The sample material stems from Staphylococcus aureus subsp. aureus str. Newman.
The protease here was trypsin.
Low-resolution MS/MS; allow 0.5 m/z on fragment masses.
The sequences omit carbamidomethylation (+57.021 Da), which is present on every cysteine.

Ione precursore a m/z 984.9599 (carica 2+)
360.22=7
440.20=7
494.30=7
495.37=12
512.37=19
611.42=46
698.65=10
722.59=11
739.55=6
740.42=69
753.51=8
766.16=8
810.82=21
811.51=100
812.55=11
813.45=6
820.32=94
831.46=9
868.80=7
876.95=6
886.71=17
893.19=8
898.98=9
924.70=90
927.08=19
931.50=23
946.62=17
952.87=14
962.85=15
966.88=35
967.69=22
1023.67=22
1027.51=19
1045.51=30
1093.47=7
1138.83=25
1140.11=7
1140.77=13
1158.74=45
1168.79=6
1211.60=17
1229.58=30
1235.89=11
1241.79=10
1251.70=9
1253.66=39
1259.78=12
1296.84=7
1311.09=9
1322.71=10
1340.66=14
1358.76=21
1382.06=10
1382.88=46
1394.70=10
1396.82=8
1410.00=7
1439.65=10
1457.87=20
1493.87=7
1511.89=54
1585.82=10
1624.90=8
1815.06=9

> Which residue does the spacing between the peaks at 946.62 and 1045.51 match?
The gap equals 98.89 and corresponds to valine (V), which has a residue mass of 99.07.

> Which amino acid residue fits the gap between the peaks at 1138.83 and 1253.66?
The difference is 114.83, which corresponds to aspartate (D), residue mass 115.03.

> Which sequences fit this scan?
AGDTIEEDDVLAEVQNDK(+8)
P(correct): 99%
Competing matches: nothing close

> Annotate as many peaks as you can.
440.20,b5-H2O
494.30,y4-H2O
495.37,y4-NH3
512.37,y4
611.42,y5
722.59,y6-H2O
740.42,y6
811.51,y7
812.55,y7 M+1
831.46,b8
924.70,y8
946.62,b9
1023.67,y9
1027.51,b10-H2O
1045.51,b10
1138.83,y10
1140.77,b11-H2O
1158.74,b11
1211.60,b12-H2O
1229.58,b12
1253.66,y11
1340.66,b13-H2O
1358.76,b13
1382.88,y12
1439.65,b14-H2O
1457.87,b14
1493.87,y13-H2O
1511.89,y13
1585.82,b15
1624.90,y14
1815.06,b17

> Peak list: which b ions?
b8, b9, b10, b11, b12, b13, b14, b15 and b17.